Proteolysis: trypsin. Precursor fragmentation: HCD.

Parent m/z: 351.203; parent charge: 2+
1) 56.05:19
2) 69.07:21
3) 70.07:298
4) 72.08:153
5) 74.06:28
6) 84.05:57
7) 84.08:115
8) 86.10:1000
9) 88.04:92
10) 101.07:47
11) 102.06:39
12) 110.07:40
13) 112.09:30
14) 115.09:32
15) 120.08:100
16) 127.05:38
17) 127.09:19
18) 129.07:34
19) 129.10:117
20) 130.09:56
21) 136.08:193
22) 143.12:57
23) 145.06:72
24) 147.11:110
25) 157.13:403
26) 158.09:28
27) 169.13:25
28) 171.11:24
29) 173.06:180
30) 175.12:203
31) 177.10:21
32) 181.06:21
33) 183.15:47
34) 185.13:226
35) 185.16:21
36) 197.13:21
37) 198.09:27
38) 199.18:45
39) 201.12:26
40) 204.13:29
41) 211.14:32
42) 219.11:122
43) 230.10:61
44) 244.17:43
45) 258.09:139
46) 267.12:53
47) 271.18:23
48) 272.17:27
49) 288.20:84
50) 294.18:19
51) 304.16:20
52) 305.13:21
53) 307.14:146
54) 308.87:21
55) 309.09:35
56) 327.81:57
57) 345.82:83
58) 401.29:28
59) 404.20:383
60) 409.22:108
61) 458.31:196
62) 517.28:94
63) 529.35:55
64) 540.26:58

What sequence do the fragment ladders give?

The precursor has m/z 351.203 and charge 2+, which gives a neutral mass of 700.391 Da.

Series: y; read from: C-terminus; start: water plus a proton (19.018):
y1 175.12: +156.10 = R
y2 288.20: +113.08 = L/I
y3 401.29: +113.09 = L/I
y4 458.31: +57.02 = G
y5 529.35: +71.04 = A
MH+ exceeds the last y ion by 172.05, corresponding to perhaps D + G (order unknown)

So far the sequence reads {172.05}AGLLR, with masses in place of the unread parts. L stands for leucine or isoleucine, which have the same mass.

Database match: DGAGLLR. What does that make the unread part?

The gap of 172.05 is DG, calculated 172.048.
Calculated mass 700.387 Da; observed 700.391 Da.

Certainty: 90%
Peak annotations:
86.10  immonium L/I
88.04  a1
112.09  immonium R-NH3
145.06  a2
158.09  y1-NH3
173.06  b2
175.12  y1
271.18  y2-NH3
288.20  y2
401.29  y3
458.31  y4
529.35  y5